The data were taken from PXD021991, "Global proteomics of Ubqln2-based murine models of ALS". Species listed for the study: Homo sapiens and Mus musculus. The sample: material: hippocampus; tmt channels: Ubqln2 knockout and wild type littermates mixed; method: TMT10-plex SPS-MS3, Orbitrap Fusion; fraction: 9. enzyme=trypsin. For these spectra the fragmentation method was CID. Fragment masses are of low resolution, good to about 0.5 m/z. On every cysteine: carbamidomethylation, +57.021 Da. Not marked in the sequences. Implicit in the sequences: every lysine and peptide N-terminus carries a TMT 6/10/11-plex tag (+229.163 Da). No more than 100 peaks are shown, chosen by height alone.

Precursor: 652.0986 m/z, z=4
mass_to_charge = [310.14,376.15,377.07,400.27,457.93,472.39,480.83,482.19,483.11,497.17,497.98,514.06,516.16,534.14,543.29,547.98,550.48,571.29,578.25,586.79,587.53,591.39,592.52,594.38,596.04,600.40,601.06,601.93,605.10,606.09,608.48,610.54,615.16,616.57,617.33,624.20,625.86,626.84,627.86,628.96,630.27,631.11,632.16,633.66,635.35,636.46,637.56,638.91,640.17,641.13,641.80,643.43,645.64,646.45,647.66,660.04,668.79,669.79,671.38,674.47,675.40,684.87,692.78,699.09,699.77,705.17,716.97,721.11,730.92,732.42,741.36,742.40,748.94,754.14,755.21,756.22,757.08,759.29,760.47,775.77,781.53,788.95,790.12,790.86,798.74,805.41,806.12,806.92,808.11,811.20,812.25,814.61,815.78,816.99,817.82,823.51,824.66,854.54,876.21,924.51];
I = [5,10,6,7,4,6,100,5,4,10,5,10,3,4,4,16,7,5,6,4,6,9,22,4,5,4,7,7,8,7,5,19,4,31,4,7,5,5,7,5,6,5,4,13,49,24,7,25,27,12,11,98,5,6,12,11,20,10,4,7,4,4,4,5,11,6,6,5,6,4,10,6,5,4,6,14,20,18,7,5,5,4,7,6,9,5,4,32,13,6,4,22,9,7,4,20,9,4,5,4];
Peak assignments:
y8²⁺	480.83
y11²⁺	635.35
y15²⁺	806.92
y17³⁺	616.57
b14-H2O²⁺	814.61
b14²⁺	823.51
b11²⁺	668.79
b5	759.29
b8²⁺	547.98
b10²⁺	633.66
p-H2O⁴⁺	647.66
y13²⁺	699.77
b11-H2O²⁺	660.04
b5-H2O	741.36
b9²⁺	605.10
b5 13C	760.47
y3	400.27
b5-H2O 13C	742.40
b3	571.29
Candidates:
1) DLLSTPHTNGAPPDSGFLRPQR	99%
Molecular formula: C111[13C]4H182N33[15N]O35
Monoisotopic mass: 2604.3611 Da
Mass error: +1.6 ppm
Intensity explained: 37%
Bond coverage: 9 of 21
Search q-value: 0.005
Protein: Myotubularin-related protein 5 (Sbf1, Q6ZPE2)
Protein positions: 1302-1323
Taxon: Mus musculus
Precursor neutral mass: 2604.365 Da